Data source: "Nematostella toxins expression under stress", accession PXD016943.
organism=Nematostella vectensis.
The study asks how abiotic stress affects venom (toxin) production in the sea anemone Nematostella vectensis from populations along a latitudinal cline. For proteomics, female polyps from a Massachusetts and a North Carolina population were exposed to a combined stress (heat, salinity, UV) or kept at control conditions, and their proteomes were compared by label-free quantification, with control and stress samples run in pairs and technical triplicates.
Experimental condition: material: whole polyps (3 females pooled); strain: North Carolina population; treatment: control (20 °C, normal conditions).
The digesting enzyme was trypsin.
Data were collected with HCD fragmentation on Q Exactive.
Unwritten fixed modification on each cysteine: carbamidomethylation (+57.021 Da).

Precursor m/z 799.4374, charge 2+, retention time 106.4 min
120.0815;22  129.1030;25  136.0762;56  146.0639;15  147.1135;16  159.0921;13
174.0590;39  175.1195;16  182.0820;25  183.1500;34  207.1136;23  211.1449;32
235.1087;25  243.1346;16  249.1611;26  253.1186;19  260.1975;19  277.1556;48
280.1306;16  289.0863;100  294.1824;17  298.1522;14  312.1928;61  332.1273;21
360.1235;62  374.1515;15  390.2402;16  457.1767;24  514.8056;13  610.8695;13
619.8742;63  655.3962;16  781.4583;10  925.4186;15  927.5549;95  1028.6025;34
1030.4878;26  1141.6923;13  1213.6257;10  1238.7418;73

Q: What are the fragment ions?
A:
mz,ion
129.10,y1-H2O
146.06,a1
147.11,y1
174.06,b1
183.15,int(PL-CO)
211.14,int(PL)
243.13,int(EL)
260.20,y2
289.09,b2
294.18,int(PLT-H2O)
312.19,int(PLT)
332.13,a3
360.12,b3
457.18,b4
514.81,y9 2+
610.87,y11-H2O 2+
619.87,y11 2+
655.40,y12 2+
927.55,y8
1028.60,y9
1141.69,y10
1238.74,y11

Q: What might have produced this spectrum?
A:
- (ac)-MDAPLTPELKAELK, probability 99%

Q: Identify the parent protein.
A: Fructose-bisphosphate aldolase (NEMVEDRAFT_v1g244812, A7SF13), residues 1 to 14.

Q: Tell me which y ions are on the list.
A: y1, y2, y8, y9, y10, y11 and y12.

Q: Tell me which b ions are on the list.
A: b1, b2, b3 and b4.